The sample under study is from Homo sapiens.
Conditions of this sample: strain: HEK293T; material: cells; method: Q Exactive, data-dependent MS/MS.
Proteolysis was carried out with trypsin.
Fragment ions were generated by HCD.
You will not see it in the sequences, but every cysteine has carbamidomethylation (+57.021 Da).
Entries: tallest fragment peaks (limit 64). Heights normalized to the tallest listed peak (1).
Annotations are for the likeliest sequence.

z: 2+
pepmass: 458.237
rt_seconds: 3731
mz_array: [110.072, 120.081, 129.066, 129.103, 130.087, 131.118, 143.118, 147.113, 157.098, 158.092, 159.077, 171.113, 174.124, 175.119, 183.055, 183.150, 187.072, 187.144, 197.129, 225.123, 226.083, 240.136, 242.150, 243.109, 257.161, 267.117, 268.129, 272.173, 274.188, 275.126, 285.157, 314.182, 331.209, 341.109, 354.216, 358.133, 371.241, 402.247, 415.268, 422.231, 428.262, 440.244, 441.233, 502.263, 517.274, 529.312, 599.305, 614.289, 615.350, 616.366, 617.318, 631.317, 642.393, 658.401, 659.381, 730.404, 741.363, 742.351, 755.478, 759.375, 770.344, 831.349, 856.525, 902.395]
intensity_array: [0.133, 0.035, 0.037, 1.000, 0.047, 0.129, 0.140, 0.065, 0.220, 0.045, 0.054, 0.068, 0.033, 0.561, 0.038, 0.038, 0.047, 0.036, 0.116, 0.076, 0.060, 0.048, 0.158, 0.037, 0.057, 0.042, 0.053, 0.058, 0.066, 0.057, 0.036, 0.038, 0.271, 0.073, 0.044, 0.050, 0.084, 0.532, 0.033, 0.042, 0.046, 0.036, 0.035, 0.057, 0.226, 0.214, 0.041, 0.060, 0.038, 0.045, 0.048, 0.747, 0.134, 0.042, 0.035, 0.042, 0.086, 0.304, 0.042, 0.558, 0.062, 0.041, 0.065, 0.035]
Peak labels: 129.066 = AG internal | 129.103 = a1 | 157.098 = b1 | 158.092 = y1-NH3 | 159.077 = DA-CO internal | 175.119 = y1 | 187.072 = DA internal | 243.109 = QN internal | 257.161 = a2 | 268.129 = b2-NH3 | 274.188 = y2 | 285.157 = b2 | 314.182 = y3-NH3 | 331.209 = y3 | 402.247 = y4 | 517.274 = y5 | 614.289 = y6-NH3 | 631.317 = y6 | 742.351 = y7-NH3 | 759.375 = y7
Top candidate: [Carbamyl]-IQNDAGVR
Confidence: 0.99
Monoisotopic mass: 914.4570 Da | Intensity explained: 63% | Backbone bonds with an ion: 7 of 7 | Neutral mass: 914.459 Da | Residues whose order the peaks leave open: none